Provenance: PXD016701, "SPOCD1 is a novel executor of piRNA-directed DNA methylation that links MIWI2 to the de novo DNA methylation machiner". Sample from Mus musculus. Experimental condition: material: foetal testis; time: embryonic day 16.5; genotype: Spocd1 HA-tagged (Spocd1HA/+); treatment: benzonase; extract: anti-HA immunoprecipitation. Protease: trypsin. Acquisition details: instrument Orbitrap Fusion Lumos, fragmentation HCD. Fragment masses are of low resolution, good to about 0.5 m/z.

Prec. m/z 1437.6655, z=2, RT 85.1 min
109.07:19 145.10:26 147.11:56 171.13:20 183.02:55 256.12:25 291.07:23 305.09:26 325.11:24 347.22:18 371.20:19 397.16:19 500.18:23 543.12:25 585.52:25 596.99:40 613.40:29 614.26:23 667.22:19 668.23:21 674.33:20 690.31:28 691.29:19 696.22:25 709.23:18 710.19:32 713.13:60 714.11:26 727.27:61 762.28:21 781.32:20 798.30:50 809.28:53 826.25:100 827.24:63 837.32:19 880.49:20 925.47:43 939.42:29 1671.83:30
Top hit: LPADSENVLVTPSQDDQVEM(+15.99)SQNVDK - highly likely, 90%
PTMs: oxidation on M20 | Chemical formula: C118H192N32O49S | Precursor mass error: -2.5 ppm | Intensity explained: 48% | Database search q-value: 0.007 | Order not shown by the fragments: L1-D4, S5-E6, V10-E19, S21-D25
Assignments: 147.11 is y1+ +K, 690.31 is y6+, 837.32 is y7+ +M(+15.99), 397.16 is b4+, 613.40 is b6+ +SE, 727.27 is b7+ +N, 826.25 is b8+ +V, 939.42 is b9+ +L, 709.23 is b7-H2O+, 710.19 is b7-NH3+, 809.28 is b8-NH3+, 183.02 is a2+, 798.30 is a8+, 827.24 is b8+ isotope